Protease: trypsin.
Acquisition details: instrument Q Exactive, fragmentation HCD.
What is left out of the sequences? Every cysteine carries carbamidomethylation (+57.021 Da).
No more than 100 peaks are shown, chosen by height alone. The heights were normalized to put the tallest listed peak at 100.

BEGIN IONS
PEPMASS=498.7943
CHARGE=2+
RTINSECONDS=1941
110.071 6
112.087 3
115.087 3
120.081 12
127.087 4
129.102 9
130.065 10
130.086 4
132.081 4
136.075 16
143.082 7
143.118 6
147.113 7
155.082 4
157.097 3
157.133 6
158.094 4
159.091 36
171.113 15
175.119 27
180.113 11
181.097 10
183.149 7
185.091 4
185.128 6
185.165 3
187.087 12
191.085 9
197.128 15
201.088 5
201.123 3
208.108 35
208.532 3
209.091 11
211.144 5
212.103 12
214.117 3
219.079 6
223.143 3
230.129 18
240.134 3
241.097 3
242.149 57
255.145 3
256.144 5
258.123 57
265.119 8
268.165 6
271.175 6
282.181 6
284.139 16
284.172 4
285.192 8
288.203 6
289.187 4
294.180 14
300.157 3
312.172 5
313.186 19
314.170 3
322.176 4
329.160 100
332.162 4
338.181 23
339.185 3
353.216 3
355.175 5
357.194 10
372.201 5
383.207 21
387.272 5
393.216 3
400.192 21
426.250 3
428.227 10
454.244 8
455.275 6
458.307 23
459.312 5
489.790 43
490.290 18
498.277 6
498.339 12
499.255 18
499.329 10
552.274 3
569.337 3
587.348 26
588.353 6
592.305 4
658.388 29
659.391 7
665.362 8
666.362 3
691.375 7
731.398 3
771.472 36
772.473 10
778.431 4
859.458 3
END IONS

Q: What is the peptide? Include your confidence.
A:
1. QPLAEAVLR [0.99]

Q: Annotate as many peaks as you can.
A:
* 175.119 = y1
* 288.203 = y2
* 387.272 = y3
* 458.307 = y4
* 587.348 = y5
* 294.180 = y5++
* 658.388 = y6
* 771.472 = y7
* 158.094 = y1-NH3
* 271.175 = y2-NH3
* 569.337 = y5-H2O
* 426.250 = y8-NH3++
* 208.108 = b2-H2O
* 209.091 = b2-NH3
* 322.176 = b3-NH3
* 393.216 = b4-NH3
* 592.305 = b6-H2O
* 691.375 = b7-H2O
* 489.790 = precursor-H2O++
* 282.181 = internal PLA
* 300.157 = internal EAV
* 314.170 = internal LAE
* 112.087 = imm. R-NH3
* 459.312 = y4 isotope
* 490.290 = precursor-H2O++ isotope
* 588.353 = y5 isotope
* 659.391 = y6 isotope
* 772.473 = y7 isotope

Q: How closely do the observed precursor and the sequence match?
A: A theoretical m/z of 498.7955 puts the error at -2.3 ppm.

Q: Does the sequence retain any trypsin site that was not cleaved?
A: Missed cleavages: none.